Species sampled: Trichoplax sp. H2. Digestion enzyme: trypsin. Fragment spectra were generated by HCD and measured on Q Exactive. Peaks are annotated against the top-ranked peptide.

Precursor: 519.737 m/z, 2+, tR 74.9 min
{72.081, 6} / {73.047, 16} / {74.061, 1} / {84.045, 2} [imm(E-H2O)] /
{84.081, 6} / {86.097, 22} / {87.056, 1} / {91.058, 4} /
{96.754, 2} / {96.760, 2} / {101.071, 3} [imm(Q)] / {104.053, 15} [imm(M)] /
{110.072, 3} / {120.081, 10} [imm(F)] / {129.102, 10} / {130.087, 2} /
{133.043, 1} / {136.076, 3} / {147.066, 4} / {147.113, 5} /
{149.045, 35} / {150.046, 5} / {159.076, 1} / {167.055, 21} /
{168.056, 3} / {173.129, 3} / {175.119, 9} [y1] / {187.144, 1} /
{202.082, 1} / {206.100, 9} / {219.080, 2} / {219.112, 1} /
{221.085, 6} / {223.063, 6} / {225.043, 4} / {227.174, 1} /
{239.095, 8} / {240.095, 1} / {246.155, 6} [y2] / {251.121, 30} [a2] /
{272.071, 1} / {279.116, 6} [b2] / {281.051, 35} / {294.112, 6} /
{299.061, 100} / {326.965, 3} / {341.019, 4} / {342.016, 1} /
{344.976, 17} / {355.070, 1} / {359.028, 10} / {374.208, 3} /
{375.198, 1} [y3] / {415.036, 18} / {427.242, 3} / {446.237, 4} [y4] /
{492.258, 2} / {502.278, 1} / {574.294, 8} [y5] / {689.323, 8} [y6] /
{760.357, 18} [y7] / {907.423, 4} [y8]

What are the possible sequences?
MFADQAEAR
Confidence in the match: confident
Alternative assignments: none close

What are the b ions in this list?
b2.

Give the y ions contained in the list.
y1, y2, y3, y4, y5, y6, y7 and y8.

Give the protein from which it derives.
Ribosomal protein L19 (TRIADDRAFT_64417, B3SDH9, Trichoplax adhaerens), residues 154 to 162.